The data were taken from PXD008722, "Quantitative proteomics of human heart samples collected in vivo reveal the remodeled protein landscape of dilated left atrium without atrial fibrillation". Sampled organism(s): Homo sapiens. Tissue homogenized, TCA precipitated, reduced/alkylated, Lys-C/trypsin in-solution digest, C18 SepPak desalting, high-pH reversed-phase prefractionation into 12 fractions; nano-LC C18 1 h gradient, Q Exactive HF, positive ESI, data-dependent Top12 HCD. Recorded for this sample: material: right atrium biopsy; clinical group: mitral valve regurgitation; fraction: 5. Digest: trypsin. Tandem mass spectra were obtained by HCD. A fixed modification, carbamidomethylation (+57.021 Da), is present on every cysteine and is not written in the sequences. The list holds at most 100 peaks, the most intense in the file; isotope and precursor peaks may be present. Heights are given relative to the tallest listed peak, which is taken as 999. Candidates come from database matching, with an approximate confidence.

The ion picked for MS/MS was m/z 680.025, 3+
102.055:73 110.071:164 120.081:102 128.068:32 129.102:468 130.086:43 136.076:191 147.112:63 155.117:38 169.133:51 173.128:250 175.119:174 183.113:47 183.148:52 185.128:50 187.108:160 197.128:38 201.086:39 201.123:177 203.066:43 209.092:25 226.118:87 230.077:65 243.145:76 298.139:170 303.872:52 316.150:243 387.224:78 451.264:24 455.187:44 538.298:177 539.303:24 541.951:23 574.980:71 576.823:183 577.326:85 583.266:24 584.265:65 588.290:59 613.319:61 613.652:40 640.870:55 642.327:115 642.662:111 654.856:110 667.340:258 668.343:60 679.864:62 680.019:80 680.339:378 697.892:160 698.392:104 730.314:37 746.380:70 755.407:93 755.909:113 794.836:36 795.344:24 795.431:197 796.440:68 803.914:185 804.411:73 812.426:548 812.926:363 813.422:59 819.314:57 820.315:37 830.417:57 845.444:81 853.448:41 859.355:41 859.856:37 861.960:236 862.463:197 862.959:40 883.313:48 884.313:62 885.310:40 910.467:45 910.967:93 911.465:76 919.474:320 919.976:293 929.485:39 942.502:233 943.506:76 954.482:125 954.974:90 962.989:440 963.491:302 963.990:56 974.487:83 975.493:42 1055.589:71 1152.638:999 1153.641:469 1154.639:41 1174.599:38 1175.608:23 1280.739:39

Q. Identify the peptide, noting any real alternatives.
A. LSDVNDNKPIFKESLYR - near certain

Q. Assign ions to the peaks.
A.
y9	1152.638
y13++	812.426
y9 isotope	1153.641
y16++	962.989
y13++ isotope	812.926
y15++	919.474
y16++ isotope	963.491
y15++ isotope	919.976
y5	667.340
a2	173.128
b3	316.150
y14++	861.960
y7	942.502
y6	795.431
y14++ isotope	862.463
Y immonium	136.076
y13-NH3++	803.914
y9++	576.823
b2	201.123
y4	538.298
y1	175.119
b3-H2O	298.139
y11++	697.892
y16-NH3++	954.482
y16+++	642.327
y12++ isotope	755.909
y16+++ isotope	642.662
y11++ isotope	698.392
F immonium	120.081
y12++	755.407
y15-NH3++	910.967
y9++ isotope	577.326
precursor+++	680.019
y7 isotope	943.506
int NK	243.145
y15-NH3++ isotope	911.465
y13-NH3++ isotope	804.411
E immonium	102.055
y14+++	574.980
y8	1055.589
y6 isotope	796.440
int ND	230.077
b11-H2O++	613.319
y5 isotope	668.343
y13++ 2nd isotope	813.422
y16++ 2nd isotope	963.990
y10++	640.870
b2-H2O	183.113
y15-H2O++	910.467
int SD	203.066
y9 2nd isotope	1154.639
y14-NH3++	853.448
y14++ 2nd isotope	862.959
y10	1280.739
y4 isotope	539.303
y3	451.264